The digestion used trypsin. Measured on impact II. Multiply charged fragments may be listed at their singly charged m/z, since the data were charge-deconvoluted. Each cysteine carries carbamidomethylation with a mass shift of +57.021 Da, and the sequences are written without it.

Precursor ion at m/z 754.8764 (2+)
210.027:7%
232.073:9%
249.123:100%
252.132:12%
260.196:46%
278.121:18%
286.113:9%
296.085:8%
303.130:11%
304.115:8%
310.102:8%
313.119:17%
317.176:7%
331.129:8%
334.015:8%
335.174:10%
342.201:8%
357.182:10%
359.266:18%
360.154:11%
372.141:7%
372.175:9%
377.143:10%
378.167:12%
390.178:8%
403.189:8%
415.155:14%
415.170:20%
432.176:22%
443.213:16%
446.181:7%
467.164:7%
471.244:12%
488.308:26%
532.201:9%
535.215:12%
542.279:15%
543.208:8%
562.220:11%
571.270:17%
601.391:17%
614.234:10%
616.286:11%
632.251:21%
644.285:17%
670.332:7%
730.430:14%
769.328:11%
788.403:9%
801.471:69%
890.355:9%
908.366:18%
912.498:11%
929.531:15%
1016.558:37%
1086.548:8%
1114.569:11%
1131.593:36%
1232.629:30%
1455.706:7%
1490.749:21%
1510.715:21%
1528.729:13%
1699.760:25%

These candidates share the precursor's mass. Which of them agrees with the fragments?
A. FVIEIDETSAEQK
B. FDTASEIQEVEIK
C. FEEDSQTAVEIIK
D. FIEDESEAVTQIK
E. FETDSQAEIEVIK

Candidate E. Count the b and y ions that match: 0 for A, 2 for B, 4 for C, 1 for D and 12 for E.

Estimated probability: 99%
Assignments: a2 = 249.123; y2 = 260.196; internal TDS = 304.115; internal IEV = 342.201; y3 = 359.266; b3-H2O = 360.154; internal EIE = 372.175; b3 = 378.167; internal AEIE = 443.213; internal EIEV = 471.244; y4 = 488.308; b5-H2O = 562.220; y5 = 601.391; y6 = 730.430; y7 = 801.471; b8-H2O = 890.355; b8 = 908.366; y8-NH3 = 912.498; y8 = 929.531; y9 = 1016.558; y10-NH3 = 1114.569; y10 = 1131.593; y11 = 1232.629